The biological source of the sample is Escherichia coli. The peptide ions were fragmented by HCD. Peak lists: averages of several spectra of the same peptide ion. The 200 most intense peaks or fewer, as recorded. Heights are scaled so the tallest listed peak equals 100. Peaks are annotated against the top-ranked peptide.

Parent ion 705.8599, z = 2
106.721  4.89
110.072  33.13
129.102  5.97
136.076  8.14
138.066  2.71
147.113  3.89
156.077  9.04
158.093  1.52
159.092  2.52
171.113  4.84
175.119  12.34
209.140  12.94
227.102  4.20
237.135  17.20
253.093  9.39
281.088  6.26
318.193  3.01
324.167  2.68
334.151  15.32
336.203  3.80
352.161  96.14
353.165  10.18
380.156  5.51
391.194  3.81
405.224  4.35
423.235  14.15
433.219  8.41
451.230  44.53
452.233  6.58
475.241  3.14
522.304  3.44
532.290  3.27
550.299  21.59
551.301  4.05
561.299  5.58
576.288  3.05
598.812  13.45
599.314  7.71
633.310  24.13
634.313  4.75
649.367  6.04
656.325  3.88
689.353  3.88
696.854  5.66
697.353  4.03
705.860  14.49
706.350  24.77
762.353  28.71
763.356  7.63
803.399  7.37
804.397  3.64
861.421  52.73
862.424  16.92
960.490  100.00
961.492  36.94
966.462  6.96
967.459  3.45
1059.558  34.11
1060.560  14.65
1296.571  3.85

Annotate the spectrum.
110.07 [H immonium] | 158.09 [y1-NH3] | 159.09 [W immonium] | 175.12 [y1] | 209.14 [HV-CO internal] | 237.14 [HV internal] | 253.09 [DH internal] | 324.17 [a3] | 334.15 [b3-H2O] | 336.20 [HVV internal] | 352.16 [b3] | 353.17 [b3 M+1] | 423.24 [a4] | 433.22 [b4-H2O] | 451.23 [b4] | 452.23 [b4 M+1] | 475.24 [y4] | 522.30 [a5] | 532.29 [b5-H2O] | 550.30 [b5] | 551.30 [b5 M+1] | 576.29 [y5] | 598.81 [y11++] | 599.31 [y11++ M+1] | 633.31 [y6] | 634.31 [y6 M+1] | 649.37 [b6] | 656.33 [y12++] | 696.85 [prec-H2O++] | 697.35 [prec-H2O++ M+1] | 705.86 [prec++] | 706.35 [prec++ M+1] | 762.35 [y7] | 763.36 [y7 M+1] | 861.42 [y8] | 862.42 [y8 M+1] | 960.49 [y9] | 961.49 [y9 M+1] | 1059.56 [y10] | 1060.56 [y10 M+1]

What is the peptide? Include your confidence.
VDHVVVEGTGGWR
How sure: very high